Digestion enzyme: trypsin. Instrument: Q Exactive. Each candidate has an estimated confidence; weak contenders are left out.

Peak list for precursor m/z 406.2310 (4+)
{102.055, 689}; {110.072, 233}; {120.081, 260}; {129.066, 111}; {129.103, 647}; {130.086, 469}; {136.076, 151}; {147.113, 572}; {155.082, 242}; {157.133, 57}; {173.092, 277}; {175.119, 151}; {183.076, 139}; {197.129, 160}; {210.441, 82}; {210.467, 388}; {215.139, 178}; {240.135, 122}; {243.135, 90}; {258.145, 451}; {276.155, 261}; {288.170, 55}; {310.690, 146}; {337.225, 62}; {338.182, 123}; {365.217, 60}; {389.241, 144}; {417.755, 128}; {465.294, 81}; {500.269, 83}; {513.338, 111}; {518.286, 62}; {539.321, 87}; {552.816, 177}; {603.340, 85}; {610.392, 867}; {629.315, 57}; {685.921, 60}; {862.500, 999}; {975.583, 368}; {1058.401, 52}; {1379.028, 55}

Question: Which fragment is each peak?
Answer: 147.11 -> y1 +K; 276.16 -> y2 +E; 389.24 -> y3 +I; 518.29 -> y4 +E; 310.69 -> b5^2; 862.50 -> b7 +IE; 288.17 -> b7^3; 975.58 -> b8 +L; 552.82 -> b9^2 +E; 129.10 -> y1-H2O; 130.09 -> y1-NH3; 258.15 -> y2-H2O; 500.27 -> y4-H2O; 629.32 -> y5-H2O; 603.34 -> b5-NH3; 215.14 -> int. IE-CO; 243.14 -> int. IE; 102.06 -> imm(E); 110.07 -> imm(H)

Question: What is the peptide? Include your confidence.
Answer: IRGHRIELEEIEK [almost certain]

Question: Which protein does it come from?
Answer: Surfactin synthase subunit 3 (srfAC, Q08787), residues 866 to 878.

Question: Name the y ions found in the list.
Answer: y1, y2, y3 and y4.

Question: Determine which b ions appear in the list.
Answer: b5, b7, b8 and b9.

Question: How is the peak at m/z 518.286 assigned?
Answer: m/z 518.286 is y4: the last 4 residues (EIEK), charge 1+.